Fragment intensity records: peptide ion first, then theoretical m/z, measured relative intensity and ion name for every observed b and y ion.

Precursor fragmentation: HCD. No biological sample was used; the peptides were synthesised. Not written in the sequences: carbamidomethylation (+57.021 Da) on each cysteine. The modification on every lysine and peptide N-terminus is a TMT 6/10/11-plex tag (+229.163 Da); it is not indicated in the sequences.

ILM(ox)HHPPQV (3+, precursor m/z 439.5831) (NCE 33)
118.086 21 y1
246.145 3 y2
343.198 10 y3
343.254 16 b1
370.720 7 b4++
439.249 100 b5++
440.250 46 y4
456.338 24 b2
487.776 41 b6++
536.302 6 b7++
600.331 17 b8++
603.374 18 b3
740.433 43 b4
877.492 16 b5

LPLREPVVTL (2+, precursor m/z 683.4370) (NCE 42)
132.102 9 y1
233.150 37 y2
332.218 3 y3
343.254 100 b1
419.771 19 b5++
440.307 5 b2
468.297 33 b6++
517.832 33 b7++
528.339 8 y5
567.366 20 b8++
617.890 8 b9++
657.382 2 y6
709.492 4 b4
813.483 4 y7
838.535 3 b5
926.567 3 y8
935.588 2 b6
1023.620 82 y9
1034.656 13 b7
1133.724 5 b8

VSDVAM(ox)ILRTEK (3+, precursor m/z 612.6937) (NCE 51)
253.163 11 y2++
329.239 32 b1
376.276 38 y1
381.737 2 y4++
416.271 11 b2
438.279 4 y5++
494.821 4 y6++
505.318 22 y2
531.298 100 b3
606.366 25 y3
630.366 38 b4
701.403 40 b5
848.439 2 b6
875.551 1 y5

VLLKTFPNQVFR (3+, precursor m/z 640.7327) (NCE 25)
175.119 33 y1
322.187 3 y2
329.239 23 b1
380.709 3 y6++
421.256 1 y3
442.323 8 b2
456.836 14 b4++
507.360 22 b5++
580.894 100 b6++
629.420 1 b7++
686.442 6 b8++
739.938 7 y10++
750.471 15 b9++
760.410 25 y6
796.480 22 y11++
800.005 18 b10++
873.540 22 b11++
907.478 4 y7

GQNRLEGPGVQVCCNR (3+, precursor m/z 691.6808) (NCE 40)
175.119 71 y1
287.192 32 b1
289.162 13 y2
343.201 32 b4++
399.743 5 b5++
415.250 28 b2
449.193 19 y3
464.264 38 b6++
492.775 15 b7++
529.293 20 b3
541.301 5 b8++
545.250 6 y9++
569.812 61 b9++
573.761 2 y10++
609.223 41 y4
619.346 47 b10++
683.375 100 b11++
685.394 3 b4
708.292 34 y5
732.910 18 b12++
772.875 3 y13++
812.925 5 b13++
836.350 47 y6
927.521 12 b6
935.419 18 y7
949.962 19 b15++
984.542 6 b7
992.440 27 y8
1089.493 33 y9
1138.617 5 b9
1146.514 63 y10
1237.685 7 b10
1275.557 21 y11
1365.744 3 b11
1388.641 10 y12

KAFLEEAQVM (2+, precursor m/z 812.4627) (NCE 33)
150.058 6 y1
249.127 6 y2
377.185 1 y3
524.334 17 b5++
587.428 4 b1
588.855 44 b6++
624.374 56 b7++
658.465 2 b2
688.403 100 b8++
737.937 14 b9++
805.534 3 b3
918.618 2 b4
1047.660 3 b5
1176.703 5 b6
1247.740 6 b7
1375.799 2 b8

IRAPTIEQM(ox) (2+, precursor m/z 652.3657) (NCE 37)
166.053 34 y1
343.254 4 b1
384.750 22 b5++
441.292 11 b6++
499.355 14 b2
505.813 100 b7++
569.843 44 b8++
768.493 16 b5
881.577 17 b6
1010.620 60 b7
1138.678 6 b8

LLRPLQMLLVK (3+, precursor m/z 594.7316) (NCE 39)
306.723 23 b3++
343.254 23 b1
376.276 100 y1
411.792 15 b5++
456.338 15 b2
475.344 100 y2
475.821 31 b6++
541.341 46 b7++
588.428 85 y3
597.883 77 b8++
654.425 62 b9++
701.512 31 y4
703.960 23 b10++
720.470 15 y10++
832.553 15 y5

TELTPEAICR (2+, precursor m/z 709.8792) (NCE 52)
175.119 52 y1
331.218 39 b1
335.150 13 y2
448.234 5 y3
460.260 100 b2
519.271 15 y4
573.345 39 b3
648.313 1 y5
674.392 28 b4
745.366 5 y6
771.445 1 b5
900.488 4 b6

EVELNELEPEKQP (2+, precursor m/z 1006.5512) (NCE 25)
359.213 5 b1
458.281 4 b2
587.324 8 b3
601.387 7 y3
700.408 7 b4
814.451 4 b5
827.482 32 y5
884.990 23 b11++
943.493 8 b6
949.020 100 b12++
956.525 8 y6
1056.578 9 b7
1069.609 6 y7
1185.620 24 b8
1198.652 2 y8
1312.695 5 y9
1411.715 4 b10
1425.779 3 y10
1554.821 2 y11

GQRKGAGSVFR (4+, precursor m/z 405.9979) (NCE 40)
175.119 100 y1
286.179 12 b3++
287.192 31 b1
322.187 38 y2
371.901 10 b7+++
400.912 32 b8+++
415.250 35 b2
421.256 24 y3
433.935 12 b9+++
508.288 41 y4
525.817 17 y8++
557.348 11 b7++
565.309 55 y5
571.351 16 b3
600.864 12 b8++
636.346 14 y6
693.368 41 y7